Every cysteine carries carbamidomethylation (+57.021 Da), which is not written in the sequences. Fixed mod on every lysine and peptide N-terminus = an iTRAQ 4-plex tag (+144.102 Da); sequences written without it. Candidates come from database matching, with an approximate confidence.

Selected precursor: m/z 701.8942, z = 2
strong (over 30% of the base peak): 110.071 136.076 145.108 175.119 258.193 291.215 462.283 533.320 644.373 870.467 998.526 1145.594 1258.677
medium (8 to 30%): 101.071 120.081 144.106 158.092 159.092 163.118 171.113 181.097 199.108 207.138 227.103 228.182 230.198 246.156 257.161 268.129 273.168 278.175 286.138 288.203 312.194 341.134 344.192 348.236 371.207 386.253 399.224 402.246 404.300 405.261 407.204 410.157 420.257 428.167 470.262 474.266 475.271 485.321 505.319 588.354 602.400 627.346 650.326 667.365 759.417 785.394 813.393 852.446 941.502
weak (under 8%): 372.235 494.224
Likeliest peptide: LFGAPEPSTIAR, 0.99
Modified residues: only the fixed ones | Elemental formula: C61[13C]3H103N16[15N]O18 | Theoretical neutral mass: 1401.7738 Da | Error: +0.0 ppm | Backbone bonds with an ion: 7 of 11 | Source protein: La-related protein 1 (Larp1, Q6ZQ58) | Species: Mus musculus | Order taken from the database: P5-E6, P7-I10
Matched peaks: imm. F = 120.08; cleaved tag = 145.11; y1-NH3 = 158.09; y1 = 175.12; internal PE-CO = 199.11; internal PE = 227.10; a1 = 230.20; y2 = 246.16; b1 = 258.19; internal PST-H2O = 268.13; internal PST = 286.14; internal PSTI = 399.22; b2 = 405.26; b3 = 462.28; internal PSTIA = 470.26; b4 = 533.32; y6-NH3 = 627.35; y6 = 644.37; b6 = 759.42; y8 = 870.47; y9 = 941.50; y10 = 998.53; y11 = 1145.59

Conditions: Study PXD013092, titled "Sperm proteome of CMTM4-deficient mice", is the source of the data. Sample species: Mus musculus. Conditions of this sample: material: sperm; itraq mix: Cmtm4 knockout and wild type. The sample was digested using trypsin. Tandem mass spectra were obtained on Q Exactive.